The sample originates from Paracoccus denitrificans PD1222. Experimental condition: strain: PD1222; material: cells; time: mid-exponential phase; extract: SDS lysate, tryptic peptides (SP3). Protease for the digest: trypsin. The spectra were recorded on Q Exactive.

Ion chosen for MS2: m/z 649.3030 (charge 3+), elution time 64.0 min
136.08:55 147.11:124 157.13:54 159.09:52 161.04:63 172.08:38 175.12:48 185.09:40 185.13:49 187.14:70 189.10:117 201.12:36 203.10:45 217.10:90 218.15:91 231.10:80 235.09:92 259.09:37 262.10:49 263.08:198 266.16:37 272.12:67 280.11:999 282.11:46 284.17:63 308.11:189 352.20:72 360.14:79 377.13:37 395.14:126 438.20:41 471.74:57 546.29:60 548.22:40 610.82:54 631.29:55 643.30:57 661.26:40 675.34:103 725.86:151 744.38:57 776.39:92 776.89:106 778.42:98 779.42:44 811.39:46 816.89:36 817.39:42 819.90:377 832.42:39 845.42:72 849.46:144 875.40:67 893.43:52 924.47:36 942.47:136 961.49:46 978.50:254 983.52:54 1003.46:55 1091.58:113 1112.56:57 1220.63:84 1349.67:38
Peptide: C[Carbamidomethyl]FSTTEEIEAFREQAK (99%)
Modified residues: carbamidomethylation on C1 | Chemical formula: C83H128N22O30S | Monoisotopic mass: 1944.8887 Da | Bond coverage: 11 of 15 | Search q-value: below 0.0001 | Organism: Paracoccus denitrificans | Residues the ladder does not order: C1-F2, F11-Q14
Labelled peaks: 147.11: y1; 218.15: y2; 778.42: y6; 849.46: y7; 978.50: y8; 1091.58: y9; 546.29: y9^2; 1220.63: y10; 610.82: y10^2; 1349.67: y11; 675.34: y11^2; 725.86: y12^2; 776.39: y13^2; 819.90: y14^2; 308.11: b2; 395.14: b3; 201.12: y2-NH3; 811.39: y14-NH3^2; 377.13: b3-H2O; 280.11: a2; 643.30: precursor-H2O^3; 185.09: int(TT-H2O); 203.10: int(TT); 231.10: int(TE); 259.09: int(EE); 360.14: int(TEE); 776.89: y13^2 isotope